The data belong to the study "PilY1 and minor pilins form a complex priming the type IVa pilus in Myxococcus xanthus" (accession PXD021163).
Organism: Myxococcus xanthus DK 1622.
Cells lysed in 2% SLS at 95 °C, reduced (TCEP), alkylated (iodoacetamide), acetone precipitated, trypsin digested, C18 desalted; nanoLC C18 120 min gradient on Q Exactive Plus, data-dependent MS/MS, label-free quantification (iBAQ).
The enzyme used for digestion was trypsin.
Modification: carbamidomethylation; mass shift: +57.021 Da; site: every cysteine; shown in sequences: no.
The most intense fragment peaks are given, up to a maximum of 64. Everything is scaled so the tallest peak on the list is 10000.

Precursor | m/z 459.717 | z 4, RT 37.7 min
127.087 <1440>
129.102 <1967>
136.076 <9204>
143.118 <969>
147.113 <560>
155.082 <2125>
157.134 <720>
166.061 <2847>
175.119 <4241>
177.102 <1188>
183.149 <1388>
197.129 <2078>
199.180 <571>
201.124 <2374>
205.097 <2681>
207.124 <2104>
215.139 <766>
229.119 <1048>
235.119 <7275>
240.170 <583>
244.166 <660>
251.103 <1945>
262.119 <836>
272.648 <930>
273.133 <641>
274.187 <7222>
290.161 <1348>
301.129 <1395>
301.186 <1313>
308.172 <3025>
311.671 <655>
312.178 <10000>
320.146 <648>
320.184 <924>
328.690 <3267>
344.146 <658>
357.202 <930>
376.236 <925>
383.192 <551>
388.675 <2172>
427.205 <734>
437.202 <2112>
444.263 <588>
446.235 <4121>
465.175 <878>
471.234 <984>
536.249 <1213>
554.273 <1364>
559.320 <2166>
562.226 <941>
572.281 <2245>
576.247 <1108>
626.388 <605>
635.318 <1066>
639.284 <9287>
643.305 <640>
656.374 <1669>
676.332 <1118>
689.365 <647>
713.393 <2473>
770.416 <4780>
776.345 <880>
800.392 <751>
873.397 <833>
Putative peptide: GLHYTLDYPHPDDHR - confident, 99%
Formula: C82H114N24O25; Explained intensity: 55%; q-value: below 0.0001; Protein's organism: Myxococcus xanthus; Measured neutral mass: 1834.839 Da; Residues the ladder does not order: G1-H3, P11-D12
Fragment annotation:
127.087 <1440> <n/a>
129.102 <1967> <n/a>
136.076 <9204> <imm. Y>
143.118 <969> <a2+>
147.113 <560> <n/a>
155.082 <2125> <n/a>
157.134 <720> <n/a>
166.061 <2847> <n/a>
175.119 <4241> <y1+>
177.102 <1188> <n/a>
183.149 <1388> <n/a>
197.129 <2078> <internal-TL-H2O>
199.180 <571> <n/a>
201.124 <2374> <internal-LD-CO>
205.097 <2681> <n/a>
207.124 <2104> <internal-PH-CO>
215.139 <766> <internal-TL>
229.119 <1048> <internal-LD>
235.119 <7275> <internal-PH>
240.170 <583> <n/a>
244.166 <660> <n/a>
251.103 <1945> <n/a>
262.119 <836> <n/a>
272.648 <930> <n/a>
273.133 <641> <internal-HY-CO>
274.187 <7222> <n/a>
290.161 <1348> <b3-H2O+>
301.129 <1395> <internal-HY>
301.186 <1313> <n/a>
308.172 <3025> <b3+>
311.671 <655> <n/a>
312.178 <10000> <y2+>
320.146 <648> <y5++>
320.184 <924> <n/a>
328.690 <3267> <n/a>
344.146 <658> <n/a>
357.202 <930> <n/a>
376.236 <925> <n/a>
383.192 <551> <n/a>
388.675 <2172> <y6++>
427.205 <734> <y3+>
437.202 <2112> <y7++>
444.263 <588> <n/a>
446.235 <4121> <n/a>
465.175 <878> <internal-HPDD>
471.234 <984> <b4+>
536.249 <1213> <n/a>
554.273 <1364> <b5-H2O+>
559.320 <2166> <n/a>
562.226 <941> <internal-PHPDD>
572.281 <2245> <b5+>
576.247 <1108> <y9++>
626.388 <605> <n/a>
635.318 <1066> <n/a>
639.284 <9287> <y5+>
643.305 <640> <n/a>
656.374 <1669> <n/a>
676.332 <1118> <n/a>
689.365 <647> <n/a>
713.393 <2473> <n/a>
770.416 <4780> <n/a>
776.345 <880> <y6+>
800.392 <751> <b7+>
873.397 <833> <y7+>